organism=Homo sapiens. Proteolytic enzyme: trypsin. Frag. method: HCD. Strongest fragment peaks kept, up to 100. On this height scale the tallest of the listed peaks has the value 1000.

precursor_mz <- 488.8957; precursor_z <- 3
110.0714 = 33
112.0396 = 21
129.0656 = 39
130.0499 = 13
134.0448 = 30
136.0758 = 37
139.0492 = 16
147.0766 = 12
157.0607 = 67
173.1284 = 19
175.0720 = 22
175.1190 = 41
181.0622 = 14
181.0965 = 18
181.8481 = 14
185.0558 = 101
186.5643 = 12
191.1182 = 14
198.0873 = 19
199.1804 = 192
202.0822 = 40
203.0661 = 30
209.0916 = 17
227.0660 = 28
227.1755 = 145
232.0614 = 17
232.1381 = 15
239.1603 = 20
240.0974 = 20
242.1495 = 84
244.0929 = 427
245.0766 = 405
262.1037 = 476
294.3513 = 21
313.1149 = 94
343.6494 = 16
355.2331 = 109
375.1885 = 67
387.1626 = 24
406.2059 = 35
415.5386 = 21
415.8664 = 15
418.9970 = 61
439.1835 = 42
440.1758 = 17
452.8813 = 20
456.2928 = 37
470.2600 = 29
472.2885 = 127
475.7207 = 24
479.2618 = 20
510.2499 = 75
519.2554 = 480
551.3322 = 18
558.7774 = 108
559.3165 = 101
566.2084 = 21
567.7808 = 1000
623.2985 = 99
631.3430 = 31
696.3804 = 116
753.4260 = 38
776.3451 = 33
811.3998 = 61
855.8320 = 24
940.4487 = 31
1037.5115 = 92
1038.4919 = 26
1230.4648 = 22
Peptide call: N[Deamidated]SQPPEDHSPISR
Assignment confidence: moderate, 70%
Next best: NSQ[Deamidated]PPEDHSPISR - very weak, 30%
Positional isomers that this scan does not fully resolve.
Source protein: BTB/POZ domain-containing protein KCTD9 (KCTD9, Q7L273) | Protein positions: 190-202 | Protein's organism: Homo sapiens
Ion assignments, assuming the first:
175.12	y1
472.29	y4
559.32	y5
696.38	y6
811.40	y7
406.21	y7++
940.45	y8
1037.51	y9
519.26	y9++
567.78	y10++
203.07	b2
510.25	y9-H2O++
558.78	y10-H2O++
623.30	y11-NH3++
185.06	b2-H2O
313.11	b3-H2O
175.07	a2
227.07	internal ED-H2O
245.08	internal ED
439.18	internal PPED
110.07	imm H